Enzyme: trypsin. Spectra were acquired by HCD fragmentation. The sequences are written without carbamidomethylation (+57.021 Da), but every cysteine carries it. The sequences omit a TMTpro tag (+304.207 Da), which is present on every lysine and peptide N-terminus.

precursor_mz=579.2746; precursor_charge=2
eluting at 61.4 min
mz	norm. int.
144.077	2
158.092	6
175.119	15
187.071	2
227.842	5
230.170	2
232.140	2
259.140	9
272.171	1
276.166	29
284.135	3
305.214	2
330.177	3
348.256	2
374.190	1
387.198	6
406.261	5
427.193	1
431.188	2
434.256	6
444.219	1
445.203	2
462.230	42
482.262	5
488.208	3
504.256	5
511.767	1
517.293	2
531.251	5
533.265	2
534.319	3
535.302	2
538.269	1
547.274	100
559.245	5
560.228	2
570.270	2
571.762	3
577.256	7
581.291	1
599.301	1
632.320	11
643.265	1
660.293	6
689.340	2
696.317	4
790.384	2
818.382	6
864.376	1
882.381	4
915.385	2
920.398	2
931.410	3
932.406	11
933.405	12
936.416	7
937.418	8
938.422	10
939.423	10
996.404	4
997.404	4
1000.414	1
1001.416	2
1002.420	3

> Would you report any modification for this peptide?
Yes. The peptide carries the following: oxidation on M2 and deamidation on N3.

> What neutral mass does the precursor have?
1156.535 Da, where the mass equals 2 times (m/z − 1.00728).

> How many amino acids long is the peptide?
Residue count: 7.

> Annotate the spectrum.
y1 (175.119); y2 (276.166); y4 (462.230); y5 (577.256); b1 (434.256); b2 (581.291); b3 (696.317); b5 (882.381); y1-NH3 (158.092); y2-NH3 (259.140); y3-H2O (387.198); y4-H2O (444.219); y4-NH3 (445.203); y5-H2O (559.245); y5-NH3 (560.228); y6-CH4SO (660.293); b2-CH4SO (517.293); b3-CH4SO (632.320); b4-CH4SO (689.340); b5-CH4SO (818.382); b5-H2O (864.376); a1 (406.261); p-CH4SO(2+) (547.274); p-H2O(2+) (570.270); tag ion (305.214)

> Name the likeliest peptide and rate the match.
* EM[+15.9949]N[+0.9840]GETR, very strong

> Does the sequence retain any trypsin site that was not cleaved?
No missed sites.

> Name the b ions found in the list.
b1, b2, b3 and b5.